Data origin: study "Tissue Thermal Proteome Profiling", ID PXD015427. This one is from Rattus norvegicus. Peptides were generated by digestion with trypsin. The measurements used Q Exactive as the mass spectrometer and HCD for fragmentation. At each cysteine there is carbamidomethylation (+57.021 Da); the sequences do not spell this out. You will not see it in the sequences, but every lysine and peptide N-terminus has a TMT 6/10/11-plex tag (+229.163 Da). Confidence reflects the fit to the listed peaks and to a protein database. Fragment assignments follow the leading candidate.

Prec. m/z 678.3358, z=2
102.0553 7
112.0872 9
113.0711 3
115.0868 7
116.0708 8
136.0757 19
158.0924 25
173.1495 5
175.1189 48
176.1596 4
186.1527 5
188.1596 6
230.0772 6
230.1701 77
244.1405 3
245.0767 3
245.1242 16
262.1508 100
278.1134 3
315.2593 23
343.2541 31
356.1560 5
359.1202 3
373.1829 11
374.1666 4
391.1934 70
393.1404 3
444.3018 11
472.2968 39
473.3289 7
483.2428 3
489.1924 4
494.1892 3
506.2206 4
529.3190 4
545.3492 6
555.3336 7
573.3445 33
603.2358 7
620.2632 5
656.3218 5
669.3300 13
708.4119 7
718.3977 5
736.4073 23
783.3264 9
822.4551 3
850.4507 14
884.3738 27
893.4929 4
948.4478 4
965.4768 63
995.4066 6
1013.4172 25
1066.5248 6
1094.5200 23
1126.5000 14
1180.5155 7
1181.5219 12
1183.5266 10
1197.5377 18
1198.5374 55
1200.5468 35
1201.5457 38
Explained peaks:
175.1189: y1
262.1508: y2
391.1934: y3
506.2206: y4
620.2632: y5
783.3264: y6
884.3738: y7
1013.4172: y8
343.2541: b1
472.2968: b2
573.3445: b3
736.4073: b4
850.4507: b5
965.4768: b6
1094.5200: b7
158.0924: y1-NH3
244.1405: y2-H2O
245.1242: y2-NH3
373.1829: y3-H2O
374.1666: y3-NH3
489.1924: y4-NH3
603.2358: y5-NH3
995.4066: y8-H2O
555.3336: b3-H2O
718.3977: b4-H2O
948.4478: b6-NH3
315.2593: a1
444.3018: a2
545.3492: a3
708.4119: a4
822.4551: a5
1066.5248: a7
669.3300: prec-H2O++
230.0772: internal ND
245.0767: internal DE
278.1134: internal YN
359.1202: internal NDE
393.1404: internal YND
494.1892: internal TYND
102.0553: immonium E
112.0872: immonium R-NH3
136.0757: immonium Y
230.1701: tag ion
Proposed sequence: LETYNDESR
Confidence: 0.99
PTMs: only the fixed ones
Monoisotopic mass: 1354.6568 Da
Mass error: +0.2 ppm
Intensity explained: 76%
Cleavages seen: 8 of 8
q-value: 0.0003
Residues whose order the peaks leave open: none